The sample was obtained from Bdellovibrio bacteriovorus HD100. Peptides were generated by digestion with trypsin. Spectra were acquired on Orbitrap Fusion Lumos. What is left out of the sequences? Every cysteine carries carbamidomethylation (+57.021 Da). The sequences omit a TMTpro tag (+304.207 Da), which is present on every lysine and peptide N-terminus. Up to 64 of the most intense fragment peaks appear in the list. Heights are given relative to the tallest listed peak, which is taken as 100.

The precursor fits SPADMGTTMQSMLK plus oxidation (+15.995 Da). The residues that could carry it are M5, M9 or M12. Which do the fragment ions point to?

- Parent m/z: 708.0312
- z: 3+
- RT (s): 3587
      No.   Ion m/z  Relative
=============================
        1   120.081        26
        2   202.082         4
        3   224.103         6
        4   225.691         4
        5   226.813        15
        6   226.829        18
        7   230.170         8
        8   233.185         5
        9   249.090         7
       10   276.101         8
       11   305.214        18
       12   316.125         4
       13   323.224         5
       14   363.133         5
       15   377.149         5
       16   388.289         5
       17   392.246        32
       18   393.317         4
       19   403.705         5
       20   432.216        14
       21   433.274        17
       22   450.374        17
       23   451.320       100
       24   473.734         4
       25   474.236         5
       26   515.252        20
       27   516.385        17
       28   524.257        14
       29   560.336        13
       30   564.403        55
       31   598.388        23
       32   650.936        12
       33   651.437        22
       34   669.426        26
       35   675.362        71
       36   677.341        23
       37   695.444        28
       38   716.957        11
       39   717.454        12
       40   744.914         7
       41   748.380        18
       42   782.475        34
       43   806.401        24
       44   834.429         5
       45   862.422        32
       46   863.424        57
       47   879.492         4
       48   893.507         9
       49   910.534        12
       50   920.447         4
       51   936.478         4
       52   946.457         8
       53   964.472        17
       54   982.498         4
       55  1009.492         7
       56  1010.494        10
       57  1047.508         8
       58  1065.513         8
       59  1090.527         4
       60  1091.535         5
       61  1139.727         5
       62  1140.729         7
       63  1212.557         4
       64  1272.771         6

ion(s): y3 at 695.444, y4 at 782.475 and y5 at 910.534 | fits: M9 | does not fit: M12. With the modification on M9 there is a fit to b5 at 806.401, b6 at 863.424 and b7 at 964.472; with it on M5 there is not. Answer: M9 (SPADMGTTM[Oxidation]QSMLK).

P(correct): 99%
Labelled peaks: y1 451.320, y2 564.403, y3 695.444, y4 782.475, y5 910.534, b1 392.246, b3 560.336, b4 675.362, b5 806.401, b6 863.424, b7 964.472, b8 1065.513, b9 1212.557, y5-NH3 893.507, b7-H2O 946.457, b8-H2O 1047.508, a7 936.478, int. TM[Oxidation] 249.090, int. M[Oxidation]Q 276.101, int. M[Oxidation]QS 363.133, int. TM[Oxidation]Q 377.149, tag ion 305.214